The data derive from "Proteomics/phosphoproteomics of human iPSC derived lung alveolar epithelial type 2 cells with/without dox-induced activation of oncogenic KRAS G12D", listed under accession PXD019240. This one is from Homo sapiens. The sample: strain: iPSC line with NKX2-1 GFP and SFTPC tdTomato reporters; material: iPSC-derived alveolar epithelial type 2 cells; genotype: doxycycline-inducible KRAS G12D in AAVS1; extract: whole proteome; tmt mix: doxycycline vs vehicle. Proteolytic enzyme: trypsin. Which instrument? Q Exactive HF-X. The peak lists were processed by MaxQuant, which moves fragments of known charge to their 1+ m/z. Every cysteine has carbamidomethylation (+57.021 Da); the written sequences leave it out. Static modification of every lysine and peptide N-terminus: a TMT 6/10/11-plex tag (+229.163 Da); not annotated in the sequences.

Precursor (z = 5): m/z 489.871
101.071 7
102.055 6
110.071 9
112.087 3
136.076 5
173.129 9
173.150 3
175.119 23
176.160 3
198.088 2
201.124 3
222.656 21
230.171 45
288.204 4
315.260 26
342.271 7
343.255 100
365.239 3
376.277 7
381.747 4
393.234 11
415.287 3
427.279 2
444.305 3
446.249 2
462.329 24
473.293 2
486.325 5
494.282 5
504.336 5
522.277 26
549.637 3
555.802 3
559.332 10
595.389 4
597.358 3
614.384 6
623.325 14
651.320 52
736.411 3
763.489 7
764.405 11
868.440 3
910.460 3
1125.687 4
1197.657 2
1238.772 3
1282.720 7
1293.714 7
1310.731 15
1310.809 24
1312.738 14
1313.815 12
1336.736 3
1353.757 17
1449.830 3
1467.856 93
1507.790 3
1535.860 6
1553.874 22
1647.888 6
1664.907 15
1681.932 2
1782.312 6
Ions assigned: y1 +R at 175.12 | y3 +LR at 444.31 | y3^2 at 222.66 | y4 +D at 559.33 | y7 +HGD at 868.44 | y9 +GK at 1282.72 | y10 +A at 1353.76 | y12 +SL at 1553.87 | y13 +Q at 1681.93 | b1 +Y at 393.23 | b2 +E at 522.28 | b3 +E at 651.32 | b4 +L at 764.41 | y3-NH3 at 427.28 | y10-NH3 at 1336.74 | y12-H2O at 1535.86 | y13-NH3 at 1664.91 | a1 at 365.24 | a2 at 494.28 | a3 at 623.33 | a4 at 736.41 | int. AGK at 486.33 | imm Q at 101.07 | imm E at 102.06 | imm H at 110.07 | imm R-NH3 at 112.09 | imm Y at 136.08 | whole tag at 230.17
Rank 1: YEELQSLAGKHGDDLRR
P(correct): 99%
PTMs: only the fixed ones | Chemical formula: C100[13C]8H175N29[15N]2O33 | Theoretical neutral mass: 2444.3178 Da | Intensity explained: 44% | Bonds covered: 11 of 16 | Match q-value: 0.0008 | From protein: Keratin, type II cytoskeletal 8 (KRT8, P05787) | Residues: 286-302 | Species: Homo sapiens | Measured neutral mass: 2444.319 Da